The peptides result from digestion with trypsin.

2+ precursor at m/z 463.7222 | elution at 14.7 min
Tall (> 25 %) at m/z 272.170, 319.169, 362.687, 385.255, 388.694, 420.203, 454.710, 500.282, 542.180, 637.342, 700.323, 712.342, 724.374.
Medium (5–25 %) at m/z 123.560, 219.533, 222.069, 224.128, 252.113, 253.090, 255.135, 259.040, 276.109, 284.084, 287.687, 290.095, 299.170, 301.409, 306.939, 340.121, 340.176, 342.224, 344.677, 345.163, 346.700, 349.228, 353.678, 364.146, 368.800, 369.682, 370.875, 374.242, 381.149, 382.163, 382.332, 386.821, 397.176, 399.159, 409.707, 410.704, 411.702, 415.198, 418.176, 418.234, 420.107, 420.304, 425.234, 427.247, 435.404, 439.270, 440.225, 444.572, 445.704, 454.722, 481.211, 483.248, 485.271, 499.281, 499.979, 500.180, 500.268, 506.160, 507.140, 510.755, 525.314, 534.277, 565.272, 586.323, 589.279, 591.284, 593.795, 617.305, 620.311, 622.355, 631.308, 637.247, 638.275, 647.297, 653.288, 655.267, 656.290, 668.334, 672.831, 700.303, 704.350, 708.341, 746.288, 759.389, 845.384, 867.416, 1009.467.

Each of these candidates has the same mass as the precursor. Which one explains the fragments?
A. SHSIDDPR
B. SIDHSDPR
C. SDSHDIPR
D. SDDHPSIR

C
b and y ions that find a matching peak: 3 for A, 3 for B, 11 for C and 3 for D.

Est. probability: 99%
What each peak is:
y2: 272.170
b3: 290.095
y5(2+): 319.169
y6-18(2+): 353.678
y6(2+): 362.687
y3: 385.255
y7(2+): 420.203
prec-18(2+): 454.710
y4-17: 483.248
y4: 500.282
b5: 542.180
y5-17: 620.311
b6-18: 637.247
y5: 637.342
b6: 655.267
y6: 724.374